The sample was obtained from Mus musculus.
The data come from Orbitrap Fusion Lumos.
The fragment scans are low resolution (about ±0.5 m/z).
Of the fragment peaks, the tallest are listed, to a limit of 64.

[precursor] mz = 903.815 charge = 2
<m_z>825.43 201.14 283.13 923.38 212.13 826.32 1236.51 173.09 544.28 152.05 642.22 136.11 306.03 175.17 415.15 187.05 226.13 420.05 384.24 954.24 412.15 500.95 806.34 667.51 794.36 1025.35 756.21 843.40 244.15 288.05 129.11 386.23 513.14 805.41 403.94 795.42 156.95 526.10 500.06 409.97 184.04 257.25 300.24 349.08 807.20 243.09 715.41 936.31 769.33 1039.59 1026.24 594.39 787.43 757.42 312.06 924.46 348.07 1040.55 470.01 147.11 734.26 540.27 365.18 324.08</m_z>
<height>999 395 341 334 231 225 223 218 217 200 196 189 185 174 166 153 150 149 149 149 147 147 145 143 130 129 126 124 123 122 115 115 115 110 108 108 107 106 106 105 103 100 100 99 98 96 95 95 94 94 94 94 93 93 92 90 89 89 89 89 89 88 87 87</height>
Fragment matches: 175.17 -> y1+ +R | 513.14 -> y4+ +GNS[+79.9663] | 642.22 -> y5+ +E | 201.14 -> b2+ +AE | 288.05 -> b3+ +S | 244.15 -> y2-H3PO4+ | 324.08 -> y2-H2O+ | 415.15 -> y4-H3PO4+ | 544.28 -> y5-H3PO4+ | 843.40 -> y8-H3PO4+ | 923.38 -> y8-H2O+ | 173.09 -> a2+ | 924.46 -> y8-H2O+ M+1
Candidates: {"AESS[+79.9663]PNAEPSDEGNS[+79.9663]R": "50%", "AESSPNAEPS[+79.9663]DEGNS[+79.9663]R": "45%"}
Source protein: SPARC-like protein 1 (Sparcl1, P70663) | Residues: 397-412